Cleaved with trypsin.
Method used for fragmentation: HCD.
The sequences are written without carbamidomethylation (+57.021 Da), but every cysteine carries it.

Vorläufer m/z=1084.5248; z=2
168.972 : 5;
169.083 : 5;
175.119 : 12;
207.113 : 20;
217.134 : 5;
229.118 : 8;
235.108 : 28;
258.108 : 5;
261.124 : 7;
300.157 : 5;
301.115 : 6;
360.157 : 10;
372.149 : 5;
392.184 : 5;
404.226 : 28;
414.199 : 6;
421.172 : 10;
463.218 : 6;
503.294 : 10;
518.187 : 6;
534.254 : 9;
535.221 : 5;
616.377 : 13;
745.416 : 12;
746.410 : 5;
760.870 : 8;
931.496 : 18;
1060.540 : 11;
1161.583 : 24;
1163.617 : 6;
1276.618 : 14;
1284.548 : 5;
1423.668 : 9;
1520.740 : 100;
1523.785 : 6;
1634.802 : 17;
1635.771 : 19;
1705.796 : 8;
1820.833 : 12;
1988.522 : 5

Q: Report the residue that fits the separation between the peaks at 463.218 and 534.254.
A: A residue mass of 71.037, that of alanine (A), matches the observed gap of 71.036.

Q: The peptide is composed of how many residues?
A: The peptide has 18 residues.

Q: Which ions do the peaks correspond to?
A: 175.119 [y(1)], 207.113 [a(2)], 229.118 [int. ID], 235.108 [b(2)], 300.157 [int. IDA], 301.115 [int. DAN], 360.157 [int. PFD], 404.226 [y(3)], 414.199 [int. IDAN], 463.218 [b(4)], 503.294 [y(4)], 534.254 [b(5)], 616.377 [y(5)], 745.416 [y(6)], 760.870 [y(12)²⁺], 931.496 [y(7)], 1060.540 [y(8)], 1161.583 [y(9)], 1276.618 [y(10)], 1423.668 [y(11)], 1520.740 [y(12)], 1634.802 [y(13)], 1705.796 [y(14)], 1820.833 [y(15)]

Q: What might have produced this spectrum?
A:
  AYIDANPFDTEWELVTQR, almost certain

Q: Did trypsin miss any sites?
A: Count: 0.